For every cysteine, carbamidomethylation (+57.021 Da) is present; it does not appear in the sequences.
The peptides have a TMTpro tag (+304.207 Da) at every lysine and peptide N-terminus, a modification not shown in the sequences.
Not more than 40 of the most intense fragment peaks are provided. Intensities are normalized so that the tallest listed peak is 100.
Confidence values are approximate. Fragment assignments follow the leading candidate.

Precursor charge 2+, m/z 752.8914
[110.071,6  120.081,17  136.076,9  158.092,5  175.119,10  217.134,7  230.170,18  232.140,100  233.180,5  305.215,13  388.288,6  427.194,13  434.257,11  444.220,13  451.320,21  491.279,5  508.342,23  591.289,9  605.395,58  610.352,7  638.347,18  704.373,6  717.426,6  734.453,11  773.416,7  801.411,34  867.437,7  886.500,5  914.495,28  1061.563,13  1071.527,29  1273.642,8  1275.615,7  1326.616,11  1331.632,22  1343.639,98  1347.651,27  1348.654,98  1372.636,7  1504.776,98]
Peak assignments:
120.081: immonium F
136.076: immonium Y
158.092: y1-NH3
175.119: y1
232.140: y2
305.215: whole tag
427.194: y4-NH3
434.257: b1
444.220: y4
491.279: b2
591.289: y5
610.352: a3
638.347: b3
704.373: y6
773.416: a4
801.411: b4
867.437: y7
886.500: a5
914.495: b5
1061.563: b6
1071.527: y9
1273.642: b8
1504.776: p
Leading candidate: EGFYLFPDGR
Certainty: 0.99
Mods: only the fixed ones
Formula: C65[13C]7H102N14[15N]2O19
Theoretical neutral mass: 1503.7683 Da
Intensity explained: 52%
Residues whose order the peaks leave open: P7-D8

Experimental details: The sample was obtained from Rattus norvegicus. The sample: material: hippocampus; time: young adult (8 weeks old at start); tmt mix: ethanol gavage and water gavage rats; fraction: 4. The digesting enzyme was trypsin. Which instrument? Q Exactive HF.